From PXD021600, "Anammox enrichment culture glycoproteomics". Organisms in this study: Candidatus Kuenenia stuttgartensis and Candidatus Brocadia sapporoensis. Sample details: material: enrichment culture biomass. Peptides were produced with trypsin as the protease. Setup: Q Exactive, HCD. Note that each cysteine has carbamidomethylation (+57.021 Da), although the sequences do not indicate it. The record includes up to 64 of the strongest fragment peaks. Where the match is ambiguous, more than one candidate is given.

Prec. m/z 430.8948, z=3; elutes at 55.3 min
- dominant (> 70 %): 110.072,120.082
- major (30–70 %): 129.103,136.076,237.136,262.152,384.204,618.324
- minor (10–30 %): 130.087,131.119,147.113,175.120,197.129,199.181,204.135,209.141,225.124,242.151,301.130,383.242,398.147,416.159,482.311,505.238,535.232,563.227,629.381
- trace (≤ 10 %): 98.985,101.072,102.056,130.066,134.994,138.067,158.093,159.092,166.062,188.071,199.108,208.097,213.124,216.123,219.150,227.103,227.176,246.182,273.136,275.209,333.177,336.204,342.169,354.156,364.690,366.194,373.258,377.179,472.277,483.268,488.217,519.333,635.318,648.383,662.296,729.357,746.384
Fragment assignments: 110.072 [immonium H] | 120.082 [immonium F] | 129.103 [y1-H2O] | 130.087 [y1-NH3] | 136.076 [immonium Y] | 147.113 [y1] | 209.141 [int. VH-CO] | 237.136 [int. VH] | 246.182 [y2] | 273.136 [a2] | 301.130 [b2] | 336.204 [int. VHV] | 383.242 [y3] | 384.204 [int. FVH] | 398.147 [b3-H2O] | 416.159 [b3] | 482.311 [y4] | 535.232 [a4] | 563.227 [b4] | 629.381 [y5] | 662.296 [b5]
ID: HYDFVFVHVK (very high)
Modified residues: none; Elemental formula: C64H87N15O14; Calculated monoisotopic mass: 1289.6557 Da; Matched intensity: 60%; Backbone bonds with an ion: 8 of 9; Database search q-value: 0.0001; Organism: Kuenenia stuttgartiensis; Neutral mass: 1289.663 Da; Order not shown by the fragments: H1-Y2